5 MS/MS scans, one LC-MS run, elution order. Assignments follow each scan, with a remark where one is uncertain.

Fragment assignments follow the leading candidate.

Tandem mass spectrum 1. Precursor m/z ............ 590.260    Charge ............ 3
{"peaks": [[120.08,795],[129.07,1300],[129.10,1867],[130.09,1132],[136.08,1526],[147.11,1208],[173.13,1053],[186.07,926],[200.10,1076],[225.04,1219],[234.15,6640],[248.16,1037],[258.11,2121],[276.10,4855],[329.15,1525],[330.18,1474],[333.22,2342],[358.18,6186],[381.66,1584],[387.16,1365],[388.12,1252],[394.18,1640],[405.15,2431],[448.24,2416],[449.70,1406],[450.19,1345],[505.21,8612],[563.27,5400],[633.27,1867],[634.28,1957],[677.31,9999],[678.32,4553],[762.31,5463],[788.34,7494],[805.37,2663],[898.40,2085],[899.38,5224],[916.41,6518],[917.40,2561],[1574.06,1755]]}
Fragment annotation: 120.08: imm F, 129.10: y1-H2O, 130.09: y1-NH3, 147.11: y1, 200.10: AQ internal, 234.15: y2, 329.15: EAQ internal, 333.22: y3, 358.18: b3-H2O, 394.18: y7-H2O 2+, 448.24: y4, 563.27: y5, 677.31: y6, 788.34: y7-NH3, 805.37: y7, 916.41: y8-NH3
Top hit: EFVMQ[+0.9840]EAQQNDDVSK
Reliability: tentative, 55%
Alternatives: EFVMQEAQQNDDVSK picked at isotope +1 [doubtful, 15%]; EFVMQEAQ[+0.9840]QNDDVSK [doubtful, 15%]

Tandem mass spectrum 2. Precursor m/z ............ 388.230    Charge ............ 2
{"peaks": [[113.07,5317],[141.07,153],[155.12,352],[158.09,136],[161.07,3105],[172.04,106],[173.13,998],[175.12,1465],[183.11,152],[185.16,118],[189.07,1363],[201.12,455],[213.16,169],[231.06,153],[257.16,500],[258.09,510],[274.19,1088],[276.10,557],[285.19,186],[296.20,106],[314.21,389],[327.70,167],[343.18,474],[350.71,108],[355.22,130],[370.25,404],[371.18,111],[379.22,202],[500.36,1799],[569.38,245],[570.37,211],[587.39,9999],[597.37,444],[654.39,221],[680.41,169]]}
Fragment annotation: 158.09: y1-NH3, 161.07: a2, 173.13: SL-CO internal, 175.12: y1, 183.11: SL-H2O internal, 185.16: LV-CO internal, 189.07: b2, 201.12: SL internal, 213.16: LV internal, 257.16: y2-NH3, 258.09: b3-H2O, 274.19: y2, 276.10: b3, 285.19: y5-H2O 2+, 296.20: SLL-H2O internal, 314.21: SLL internal, 350.71: y6-H2O 2+, 370.25: y3-NH3, 371.18: b4-H2O, 379.22: precursor-H2O 2+, 500.36: y4, 569.38: y5-H2O, 587.39: y5
Top hit: GMSLLVR
Reliability: fairly confident, 95%

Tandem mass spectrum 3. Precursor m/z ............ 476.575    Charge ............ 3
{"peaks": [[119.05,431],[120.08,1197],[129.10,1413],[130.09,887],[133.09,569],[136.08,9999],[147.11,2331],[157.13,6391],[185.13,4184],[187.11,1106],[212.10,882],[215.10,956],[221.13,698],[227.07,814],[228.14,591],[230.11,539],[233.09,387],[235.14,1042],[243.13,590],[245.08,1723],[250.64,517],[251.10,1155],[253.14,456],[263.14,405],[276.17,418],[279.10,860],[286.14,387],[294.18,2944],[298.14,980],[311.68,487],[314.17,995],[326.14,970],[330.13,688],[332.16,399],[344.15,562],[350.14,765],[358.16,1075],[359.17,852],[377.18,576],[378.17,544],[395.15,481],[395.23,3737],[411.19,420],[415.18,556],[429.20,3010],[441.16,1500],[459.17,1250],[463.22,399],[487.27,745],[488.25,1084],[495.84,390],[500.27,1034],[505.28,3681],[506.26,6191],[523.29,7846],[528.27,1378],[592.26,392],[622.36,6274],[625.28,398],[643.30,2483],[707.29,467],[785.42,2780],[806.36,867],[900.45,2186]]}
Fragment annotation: 120.08: imm F, 129.10: y1-H2O, 130.09: y1-NH3, 136.08: imm Y, 147.11: y1, 157.13: a2, 185.13: b2, 187.11: DV-CO internal, 212.10: QT-H2O internal, 215.10: DV internal, 227.07: ED-H2O internal, 228.14: VQ internal, 230.11: QT internal, 235.14: YV-CO internal, 243.13: LE internal, 245.08: ED internal, 251.10: DY-CO internal, 253.14: y4-H2O 2+, 263.14: YV internal, 276.17: y2-H2O, 279.10: DY internal, 294.18: y2, 311.68: y5 2+, 314.17: b3, 326.14: EDV-H2O internal, 330.13: DVD internal, 344.15: EDV internal, 358.16: LED internal, 359.17: QTF-H2O internal, 377.18: QTF internal, 378.17: VDY internal, 395.23: y3, 411.19: b4-H2O, 429.20: b4, 459.17: EDVD internal, 500.27: a5, 505.28: y4-H2O, 506.26: y4-NH3, 523.29: y4, 528.27: b5, 622.36: y5, 625.28: b6-H2O, 643.30: b6, 785.42: y6, 806.36: b7, 900.45: y7
Top hit: ALEDVDYVQTFK
Reliability: confident, 99%

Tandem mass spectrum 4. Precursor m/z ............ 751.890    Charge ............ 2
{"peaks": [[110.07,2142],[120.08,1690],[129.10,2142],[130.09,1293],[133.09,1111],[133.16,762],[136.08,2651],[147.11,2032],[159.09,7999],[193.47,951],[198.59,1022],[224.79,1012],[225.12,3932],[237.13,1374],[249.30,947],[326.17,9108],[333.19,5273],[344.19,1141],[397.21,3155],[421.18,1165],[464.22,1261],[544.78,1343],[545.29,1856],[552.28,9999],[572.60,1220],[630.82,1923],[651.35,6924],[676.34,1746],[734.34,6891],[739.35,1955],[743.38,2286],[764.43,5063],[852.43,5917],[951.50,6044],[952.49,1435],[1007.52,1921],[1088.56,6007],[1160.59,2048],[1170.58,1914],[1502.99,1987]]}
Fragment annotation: 110.07: imm H, 129.10: y1-H2O, 130.09: y1-NH3, 136.08: imm Y, 147.11: y1, 159.09: imm W, 225.12: b2-H2O, 237.13: HV internal, 326.17: b6 2+, 333.19: y2, 344.19: b3, 397.21: b4-H2O, 544.78: y8 2+, 552.28: b5, 630.82: y10 2+, 651.35: b6, 739.35: y5, 743.38: precursor-NH3 2+, 764.43: b7, 852.43: y6, 951.50: y7, 1007.52: b9, 1088.56: y8, 1170.58: b10
Top hit: [+42.0106]-SLTAHVIENYWK
Reliability: confident, 99%

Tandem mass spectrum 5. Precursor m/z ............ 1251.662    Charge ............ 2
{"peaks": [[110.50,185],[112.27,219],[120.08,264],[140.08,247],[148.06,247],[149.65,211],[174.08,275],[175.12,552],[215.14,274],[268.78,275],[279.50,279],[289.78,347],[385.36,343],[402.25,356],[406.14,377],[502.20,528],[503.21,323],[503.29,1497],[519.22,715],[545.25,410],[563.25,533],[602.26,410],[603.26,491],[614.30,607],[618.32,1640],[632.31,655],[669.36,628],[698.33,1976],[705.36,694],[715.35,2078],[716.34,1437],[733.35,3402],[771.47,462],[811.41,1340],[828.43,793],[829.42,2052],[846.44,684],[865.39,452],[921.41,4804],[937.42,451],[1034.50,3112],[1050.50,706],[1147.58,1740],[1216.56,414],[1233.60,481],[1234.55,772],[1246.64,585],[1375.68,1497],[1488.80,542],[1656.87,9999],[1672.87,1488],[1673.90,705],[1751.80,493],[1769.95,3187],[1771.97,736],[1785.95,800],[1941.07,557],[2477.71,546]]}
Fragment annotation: 175.12: y1, 215.14: b2, 402.25: y3, 503.29: y4, 563.25: b5, 602.26: b6-H2O, 618.32: y5, 669.36: b7-CH4SO, 705.36: a7, 715.35: b7-H2O, 716.34: b7-NH3, 733.35: b7, 828.43: b8-H2O, 829.42: b8-NH3, 846.44: b8, 921.41: y8, 1034.50: y9, 1147.58: y10, 1246.64: y11, 1375.68: y12, 1488.80: y13, 1656.87: y15, 1769.95: b17
Top hit: TLSNM[+15.9949]GILPALEVILGMDDTQVR
Reliability: confident, 99%

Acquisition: Sample species: Homo sapiens. The proteins were cleaved with trypsin. Fragmented by HCD.